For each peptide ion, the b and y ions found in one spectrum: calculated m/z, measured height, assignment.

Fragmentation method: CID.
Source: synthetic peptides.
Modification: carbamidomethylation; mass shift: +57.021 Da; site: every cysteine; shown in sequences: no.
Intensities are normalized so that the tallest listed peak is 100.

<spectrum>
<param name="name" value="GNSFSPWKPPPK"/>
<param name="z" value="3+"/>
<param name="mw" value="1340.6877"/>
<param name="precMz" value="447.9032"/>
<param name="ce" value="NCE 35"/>
<masses>147.1128 171.1128 172.0717 219.6392 244.1656 259.1037 283.6867 341.2183 376.7263 406.1721 425.2527 438.2711 452.7192 468.7687 493.2041 501.2456 542.3029 549.7720 566.3661 585.8190 590.2569 598.2984 642.8404 752.4454 776.3362 849.4981 904.4312 936.5302</masses>
<heights>2 1 18 4 1 5 2 3 1 1 16 28 1 54 1 1 47 1 2 100 3 2 1 1 1 1 1 1</heights>
<label>"y1" "y3(2+)" "b2" "y4(2+)" "y2" "b3" "y5(2+)" "y3" "y6(2+)" "b4" "y7(2+)" "y4" "b8(2+)" "y8(2+)" "b5" "b9(2+)" "y9(2+)" "b10(2+)" "y5" "y10(2+)" "b6" "b11(2+)" "y11(2+)" "y6" "b7" "y7" "b8" "y8"</label>
</spectrum>

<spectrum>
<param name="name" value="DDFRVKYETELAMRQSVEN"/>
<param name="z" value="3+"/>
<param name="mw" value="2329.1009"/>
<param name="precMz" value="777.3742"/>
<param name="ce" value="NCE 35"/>
<masses>231.0612 262.1034 317.1532 361.1718 378.1296 381.2007 432.2056 448.2038 462.7323 467.7242 524.2662 527.2536 534.2307 576.2624 577.7775 633.2991 639.3113 642.2988 698.8408 732.3635 734.3594 761.3940 785.3643 799.8796 849.4118 863.4040 877.9302 898.9460 924.4574 934.4411 941.9595 976.9966 985.4755 1035.0096 1047.5251 1050.5308 1053.5000 1099.5310 1154.5476 1176.5677 1277.6155 1283.5902 1396.6743 1406.6580 1467.7114</masses>
<heights>1 3 1 3 1 1 3 3 1 1 2 4 5 4 6 14 5 10 18 22 18 7 2 3 5 16 12 4 6 21 13 16 32 100 9 6 5 72 2 3 2 1 1 1 1</heights>
<label>"b2" "y2" "b5(2+)" "y3" "b3" "b6(2+)" "y7(2+)" "y4" "b7(2+)" "y8(2+)" "y9(2+)" "b8(2+)" "b4" "y5" "b9(2+)" "b5" "y11(2+)" "b10(2+)" "b11(2+)" "y6" "b12(2+)" "b6" "y13(2+)" "b13(2+)" "y14(2+)" "y7" "b14(2+)" "y15(2+)" "b7" "y8" "b15(2+)" "y16(2+)" "b16(2+)" "b17(2+)" "y9" "y17(2+)" "b8" "b18(2+)" "b9" "y10" "y11" "b10" "b11" "y12" "b12"</label>
</spectrum>

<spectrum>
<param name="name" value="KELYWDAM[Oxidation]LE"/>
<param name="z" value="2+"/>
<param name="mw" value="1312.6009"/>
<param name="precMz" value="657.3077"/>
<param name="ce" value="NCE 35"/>
<masses>258.1448 261.1445 371.2289 408.1799 418.2029 453.7214 479.2170 527.2391 534.2922 583.7812 594.2440 720.3715 780.3232 835.3985 906.4356 943.3866 1053.4709 1056.4707 1166.5551 1185.5133</masses>
<heights>6 34 17 16 1 1 12 21 57 58 43 96 53 26 28 27 100 6 37 2</heights>
<label>"b2" "y2" "b3" "y3" "b6(2+)" "b7(2+)" "y4" "b8(2+)" "b4" "b9(2+)" "y5" "b5" "y6" "b6" "b7" "y7" "b8" "y8" "b9" "y9"</label>
</spectrum>

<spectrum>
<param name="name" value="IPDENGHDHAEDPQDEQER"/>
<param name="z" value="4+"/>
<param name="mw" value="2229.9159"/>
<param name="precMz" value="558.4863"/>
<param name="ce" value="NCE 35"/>
<masses>175.1190 211.1441 281.1350 304.1616 326.1711 338.6485 382.1721 405.8390 432.2201 439.6856 444.1813 451.2041 451.8604 455.2137 476.5323 490.2027 508.2150 508.7176 519.2184 561.2627 569.2566 600.5750 608.2549 626.2780 643.2612 665.7684 674.2670 676.2897 677.2869 686.2753 706.6179 714.2947 763.3369 778.3240 803.3298 804.3483 835.8375 878.3639 900.3588 901.4010 953.3834 1010.8968 1015.4228 1016.4279 1330.5294</masses>
<heights>2 1 2 5 1 8 1 1 17 1 13 56 30 1 3 1 1 2 88 1 1 17 5 1 5 100 1 49 19 2 4 7 1 22 1 1 4 1 1 2 1 1 1 1 1</heights>
<label>"y1" "b2" "y4(2+)" "y2" "b3" "y5(2+)" "b7(2+)" "b11(3+)" "y3" "b8(2+)" "b12(3+)" "y7(2+)" "y11(3+)" "b4" "b13(3+)" "y12(3+)" "b9(2+)" "y8(2+)" "b14(3+)" "y4" "b5" "b16(3+)" "b11(2+)" "b6" "b17(3+)" "b12(2+)" "y17(3+)" "y5" "y11(2+)" "b18(3+)" "y18(3+)" "b13(2+)" "b7" "b14(2+)" "y13(2+)" "y6" "b15(2+)" "b8" "b16(2+)" "y7" "y16(2+)" "y17(2+)" "b9" "y8" "b12"</label>
</spectrum>

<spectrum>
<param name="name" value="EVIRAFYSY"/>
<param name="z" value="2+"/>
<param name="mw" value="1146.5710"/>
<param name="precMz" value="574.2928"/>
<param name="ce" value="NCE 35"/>
<masses>182.0812 229.1183 269.1132 285.1739 342.2024 358.7081 403.6952 432.1765 440.2398 460.2372 483.7558 498.3035 509.7715 579.2449 650.2820 716.4090 806.3832 879.4723 919.4672 966.5043 1018.5356</masses>
<heights>50 6 77 1 4 1 2 56 5 11 100 10 5 1 9 42 11 52 13 50 3</heights>
<label>"y1" "b2" "y2" "b5(2+)" "b3" "b6(2+)" "y6(2+)" "y3" "b7(2+)" "y7(2+)" "b8(2+)" "b4" "y8(2+)" "y4" "y5" "b6" "y6" "b7" "y7" "b8" "y8"</label>
</spectrum>

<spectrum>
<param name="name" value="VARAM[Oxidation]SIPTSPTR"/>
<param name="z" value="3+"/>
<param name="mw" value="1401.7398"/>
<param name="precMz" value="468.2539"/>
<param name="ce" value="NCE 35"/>
<masses>171.1128 175.1190 187.1133 230.6293 273.1469 276.1666 281.1532 316.6629 327.2139 329.6796 373.2049 373.2194 386.2216 398.2510 421.7313 429.7376 460.2514 472.2551 503.2553 515.7711 545.2864 561.2991 564.2975 616.8244 632.3185 652.3430 658.3519 745.4025 771.4359 858.4680 943.5030 1030.5350</masses>
<heights>1 1 1 1 1 1 1 1 1 54 100 100 1 1 2 1 5 1 1 1 3 3 1 1 3 1 98 32 1 1 1 1</heights>
<label>"b2" "y1" "y3(2+)" "y4(2+)" "b5(2+)" "y2" "y5(2+)" "b6(2+)" "b3" "y6(2+)" "b7(2+)" "y3" "y7(2+)" "b4" "b8(2+)" "y8(2+)" "y4" "b9(2+)" "y9(2+)" "b10(2+)" "b5" "y5" "b11(2+)" "y11(2+)" "b6" "y12(2+)" "y6" "b7" "y7" "y8" "b9" "b10"</label>
</spectrum>

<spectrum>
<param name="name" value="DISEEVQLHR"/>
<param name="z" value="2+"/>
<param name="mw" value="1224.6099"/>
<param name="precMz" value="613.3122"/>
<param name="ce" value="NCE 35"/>
<masses>175.1190 229.1183 312.1779 316.1503 326.6981 391.2194 425.2619 445.1929 455.7407 499.2567 553.3205 555.7988 574.2355 652.3889 673.3039 781.4315 801.3625 910.4741 914.4465 997.5061 1051.5055</masses>
<heights>4 9 24 5 1 4 32 6 7 100 37 41 12 34 12 40 5 16 10 49 16</heights>
<label>"y1" "b2" "y2" "b3" "y5(2+)" "y6(2+)" "y3" "b4" "y7(2+)" "y8(2+)" "y4" "y9(2+)" "b5" "y5" "b6" "y6" "b7" "y7" "b8" "y8" "b9"</label>
</spectrum>

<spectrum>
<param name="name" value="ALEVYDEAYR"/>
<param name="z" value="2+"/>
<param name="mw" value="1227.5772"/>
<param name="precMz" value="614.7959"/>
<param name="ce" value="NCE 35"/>
<masses>175.1190 185.1284 314.1711 327.1481 338.1823 408.6798 409.2194 413.2395 458.2140 522.7353 538.2620 576.3028 579.2773 653.2889 691.3297 816.3522 820.3723 891.4094 915.4207 1044.4633 1054.4728 1157.5474</masses>
<heights>1 9 23 1 17 4 14 27 1 25 11 17 3 40 6 100 5 12 49 38 7 1</heights>
<label>"y1" "b2" "b3" "y5(2+)" "y2" "y6(2+)" "y3" "b4" "y7(2+)" "y8(2+)" "y4" "b5" "y9(2+)" "y5" "b6" "y6" "b7" "b8" "y7" "y8" "b9" "y9"</label>
</spectrum>

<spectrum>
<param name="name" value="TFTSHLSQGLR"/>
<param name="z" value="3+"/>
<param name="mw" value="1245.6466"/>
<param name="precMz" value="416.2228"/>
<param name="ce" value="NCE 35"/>
<masses>144.6051 173.1159 175.1190 237.1452 249.1234 280.6612 288.2030 337.2032 344.1767 345.2245 350.1711 387.6927 405.7327 437.2031 449.2487 451.7220 473.2831 480.2327 499.7725 536.7747 560.3151 573.3067 574.2620 673.3992 687.3461 774.3781 810.4581 897.4901 902.4366 959.4581</masses>
<heights>1 1 1 1 10 1 1 1 1 2 1 1 3 1 2 1 2 1 100 1 3 5 1 1 1 1 1 1 1 1</heights>
<label>"y2(2+)" "y3(2+)" "y1" "y4(2+)" "b2" "y5(2+)" "y2" "y6(2+)" "b6(2+)" "y3" "b3" "b7(2+)" "y7(2+)" "b4" "y8(2+)" "b8(2+)" "y4" "b9(2+)" "y9(2+)" "b10(2+)" "y5" "y10(2+)" "b5" "y6" "b6" "b7" "y7" "y8" "b8" "b9"</label>
</spectrum>

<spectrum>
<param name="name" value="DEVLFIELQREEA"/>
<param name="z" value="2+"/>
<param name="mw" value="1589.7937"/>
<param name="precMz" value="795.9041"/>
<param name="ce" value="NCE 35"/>
<masses>245.0768 344.1452 348.1401 373.1956 457.2293 494.2589 504.2412 604.2977 622.3377 624.3351 632.2998 673.8694 686.8590 717.3818 738.3907 745.3839 751.3803 846.4244 874.4265 959.5084 987.5106 1087.5670 1134.5790 1243.6681 1247.6631 1346.7314 1372.7107 1501.7533</masses>
<heights>3 9 3 1 9 1 24 14 27 1 15 3 41 20 3 10 100 15 21 26 13 22 11 28 4 1 20 1</heights>
<label>"b2" "b3" "y3" "y6(2+)" "b4" "y8(2+)" "y4" "b5" "b10(2+)" "y10(2+)" "y5" "y11(2+)" "b11(2+)" "b6" "y12(2+)" "y6" "b12(2+)" "b7" "y7" "b8" "y8" "b9" "y9" "b10" "y10" "y11" "b11" "b12"</label>
</spectrum>

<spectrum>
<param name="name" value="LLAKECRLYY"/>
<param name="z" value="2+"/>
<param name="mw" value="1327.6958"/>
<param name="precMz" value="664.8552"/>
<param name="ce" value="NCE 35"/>
<masses>227.1754 278.1787 298.2125 345.1445 358.1940 426.3075 436.2446 452.2051 458.2286 492.7866 516.2526 551.7711 555.3501 574.3182 608.3132 614.3297 715.3807 774.3604 871.4818 903.4029 984.5659 1031.4979 1102.5350 1147.6293 1215.6190</masses>
<heights>14 1 6 9 1 4 11 2 16 6 38 100 15 79 27 7 3 34 42 61 10 15 27 3 1</heights>
<label>"b2" "b5(2+)" "b3" "y2" "b6(2+)" "b4" "b7(2+)" "y6(2+)" "y3" "b8(2+)" "y7(2+)" "y8(2+)" "b5" "b9(2+)" "y9(2+)" "y4" "b6" "y5" "b7" "y6" "b8" "y7" "y8" "b9" "y9"</label>
</spectrum>

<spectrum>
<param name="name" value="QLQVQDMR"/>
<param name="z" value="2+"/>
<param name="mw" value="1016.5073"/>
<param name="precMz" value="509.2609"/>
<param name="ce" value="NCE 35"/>
<masses>175.1190 242.1499 275.1261 306.1594 324.6603 370.2085 388.6896 421.1864 445.2317 469.2769 549.2449 597.3355 648.3134 712.3624 776.3719 843.4029 889.4560</masses>
<heights>18 13 11 66 2 13 19 56 27 24 100 8 48 29 28 16 12</heights>
<label>"y1" "b2" "y4(2+)" "y2" "y5(2+)" "b3" "y6(2+)" "y3" "y7(2+)" "b4" "y4" "b5" "y5" "b6" "y6" "b7" "y7"</label>
</spectrum>

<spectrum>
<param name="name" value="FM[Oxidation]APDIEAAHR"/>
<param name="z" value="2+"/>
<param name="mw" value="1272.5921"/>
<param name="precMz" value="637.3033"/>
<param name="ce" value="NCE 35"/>
<masses>292.1510 295.1111 312.1779 366.1482 383.2150 406.2065 454.2521 454.7329 463.2010 490.2514 550.2475 563.7691 578.2279 583.2947 691.3120 696.3787 811.4057 820.3546 891.3917 908.4584 962.4288 979.4955 1099.4877 1126.5310</masses>
<heights>1 30 8 27 7 2 29 29 6 33 10 24 14 41 10 21 5 9 2 100 6 66 9 11</heights>
<label>"y5(2+)" "b2" "y2" "b3" "y3" "y7(2+)" "y4" "y8(2+)" "b4" "y9(2+)" "b10(2+)" "y10(2+)" "b5" "y5" "b6" "y6" "y7" "b7" "b8" "y8" "b9" "y9" "b10" "y10"</label>
</spectrum>